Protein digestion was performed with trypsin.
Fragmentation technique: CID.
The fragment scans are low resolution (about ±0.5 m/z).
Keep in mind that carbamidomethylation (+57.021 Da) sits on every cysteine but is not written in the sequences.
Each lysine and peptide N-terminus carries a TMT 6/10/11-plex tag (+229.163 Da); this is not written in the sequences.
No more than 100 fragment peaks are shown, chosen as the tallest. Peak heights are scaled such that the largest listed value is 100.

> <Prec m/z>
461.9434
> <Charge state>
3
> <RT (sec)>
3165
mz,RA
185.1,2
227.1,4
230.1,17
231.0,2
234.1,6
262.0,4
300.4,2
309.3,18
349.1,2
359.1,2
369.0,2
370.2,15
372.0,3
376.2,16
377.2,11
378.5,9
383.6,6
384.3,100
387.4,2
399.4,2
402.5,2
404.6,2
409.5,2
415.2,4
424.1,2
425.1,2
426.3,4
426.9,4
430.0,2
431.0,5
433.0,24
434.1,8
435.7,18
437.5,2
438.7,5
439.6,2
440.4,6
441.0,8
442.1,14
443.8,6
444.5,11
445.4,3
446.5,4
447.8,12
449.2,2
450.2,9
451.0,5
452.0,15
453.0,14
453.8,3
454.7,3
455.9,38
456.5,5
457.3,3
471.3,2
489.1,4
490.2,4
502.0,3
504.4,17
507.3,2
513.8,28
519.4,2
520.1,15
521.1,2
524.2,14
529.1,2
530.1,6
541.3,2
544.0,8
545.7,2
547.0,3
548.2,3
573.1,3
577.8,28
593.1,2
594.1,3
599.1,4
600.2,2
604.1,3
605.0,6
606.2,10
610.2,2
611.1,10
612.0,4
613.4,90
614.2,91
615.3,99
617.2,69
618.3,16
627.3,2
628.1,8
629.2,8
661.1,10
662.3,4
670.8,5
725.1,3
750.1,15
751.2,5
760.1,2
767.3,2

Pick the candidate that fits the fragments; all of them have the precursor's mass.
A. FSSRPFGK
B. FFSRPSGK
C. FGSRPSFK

The peptide is FFSRPSGK (B).

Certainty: firm
Explained peaks: 376.2 = y1, 520.1 = y3, 617.2 = y4, 309.3 = y4++, 504.4 = y7++, 524.2 = b2, 611.1 = b3, 767.3 = b4, 384.3 = b4++, 433.0 = y2 or b5++, 455.9 = precursor-H2O+++, 521.1 = y3 iso1, 612.0 = b3 iso1, 618.3 = y4 iso1